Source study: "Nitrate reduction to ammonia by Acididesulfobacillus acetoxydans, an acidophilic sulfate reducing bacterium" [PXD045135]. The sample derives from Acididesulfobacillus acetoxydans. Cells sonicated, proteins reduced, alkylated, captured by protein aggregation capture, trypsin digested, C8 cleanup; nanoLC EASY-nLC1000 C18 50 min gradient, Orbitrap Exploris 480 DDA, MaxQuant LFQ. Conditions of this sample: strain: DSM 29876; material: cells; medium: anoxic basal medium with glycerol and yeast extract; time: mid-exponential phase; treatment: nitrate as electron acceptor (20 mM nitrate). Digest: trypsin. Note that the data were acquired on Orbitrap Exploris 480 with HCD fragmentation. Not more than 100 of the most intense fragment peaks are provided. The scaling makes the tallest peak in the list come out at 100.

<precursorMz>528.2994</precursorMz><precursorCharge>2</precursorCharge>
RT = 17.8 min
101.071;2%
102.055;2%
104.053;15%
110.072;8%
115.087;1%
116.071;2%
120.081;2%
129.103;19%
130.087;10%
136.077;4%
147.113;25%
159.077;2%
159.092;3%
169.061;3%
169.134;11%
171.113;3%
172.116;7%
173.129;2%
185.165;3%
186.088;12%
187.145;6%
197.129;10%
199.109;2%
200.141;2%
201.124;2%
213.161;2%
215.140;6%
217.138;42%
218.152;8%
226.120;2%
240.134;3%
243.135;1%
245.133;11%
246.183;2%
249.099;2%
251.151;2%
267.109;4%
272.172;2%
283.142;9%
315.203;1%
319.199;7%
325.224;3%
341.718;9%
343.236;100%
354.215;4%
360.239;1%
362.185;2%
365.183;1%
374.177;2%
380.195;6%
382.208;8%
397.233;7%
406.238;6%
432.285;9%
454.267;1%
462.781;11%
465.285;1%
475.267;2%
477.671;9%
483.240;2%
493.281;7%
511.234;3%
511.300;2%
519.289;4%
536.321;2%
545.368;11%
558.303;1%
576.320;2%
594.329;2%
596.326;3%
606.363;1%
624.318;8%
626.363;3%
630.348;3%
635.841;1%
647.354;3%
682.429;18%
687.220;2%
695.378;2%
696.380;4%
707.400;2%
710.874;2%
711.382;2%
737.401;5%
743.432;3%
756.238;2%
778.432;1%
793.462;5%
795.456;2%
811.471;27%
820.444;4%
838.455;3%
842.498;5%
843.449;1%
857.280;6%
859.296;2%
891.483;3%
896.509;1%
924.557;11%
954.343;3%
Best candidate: MLEHLLTAK, confident, 99%
Mods: none; Theoretical neutral mass: 1054.5845 Da; Mass error: -0.2 ppm; Explained intensity: 53%; Observed mass: 1054.584 Da; Order not shown by the fragments: none
Matched peaks: imm E 102.055, imm M 104.053, imm H 110.072, y1-18 129.103, y1-17 130.087, y1 147.113, y2-18 200.141, y2-17 201.124, a2 217.138, y2 218.152, int(LE) 243.135, b2 245.133, int(EH-18) 249.099, int(HL) 251.151, int(EH) 267.109, y3 319.199, y6^2 341.718, int(LEH-18) 362.185, b3 374.177, int(LEH) 380.195, y7-18^2 397.233, y7^2 406.238, y4 432.285, y8-17^2 454.267, y8^2 462.781, int(HLLT) 465.285, a4 483.240, int(LEHL) 493.281, b4 511.234, y5 545.368, a5 596.326, b5 624.318, y6 682.429, b6 737.401, y7-18 793.462, y7 811.471, b7-18 820.444, b7 838.455, b8-18 891.483, y8 924.557
Likely also present: TLVIVESPAK, charge 2, m/z 528.82; its peaks: b2 215.140, y3 315.203, y6 630.348, y7 743.432, y8 842.498